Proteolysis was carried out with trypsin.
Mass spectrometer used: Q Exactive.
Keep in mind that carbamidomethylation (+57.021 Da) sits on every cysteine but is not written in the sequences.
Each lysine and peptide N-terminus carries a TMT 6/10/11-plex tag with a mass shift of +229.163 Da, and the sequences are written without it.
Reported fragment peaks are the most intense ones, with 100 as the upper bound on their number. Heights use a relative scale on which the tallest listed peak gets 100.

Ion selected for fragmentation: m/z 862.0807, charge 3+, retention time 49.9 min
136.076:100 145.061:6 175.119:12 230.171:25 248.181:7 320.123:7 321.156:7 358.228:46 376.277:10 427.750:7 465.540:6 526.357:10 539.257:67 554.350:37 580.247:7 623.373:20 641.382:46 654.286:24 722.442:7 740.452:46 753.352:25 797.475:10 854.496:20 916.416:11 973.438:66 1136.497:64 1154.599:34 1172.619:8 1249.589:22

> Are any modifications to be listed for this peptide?
No reportable modification.

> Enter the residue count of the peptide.
Length: 22 residues.

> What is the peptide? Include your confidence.
1. QPVSVGGSGSSYIYGYVDSNYR [99%]

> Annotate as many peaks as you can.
{"175.12": "y_1", "539.26": "y_4", "654.29": "y_5", "753.35": "y_6", "916.42": "y_7", "973.44": "y_8", "1136.50": "y_9", "1249.59": "y_10", "358.23": "b_1", "554.35": "b_3", "641.38": "b_4", "740.45": "b_5", "797.48": "b_6", "854.50": "b_7", "1172.62": "b_11", "321.16": "y_2-NH3", "623.37": "b_4-H2O", "722.44": "b_5-H2O", "1154.60": "b_11-H2O", "526.36": "a_3", "145.06": "internal GS", "136.08": "imm(Y)", "230.17": "whole tag"}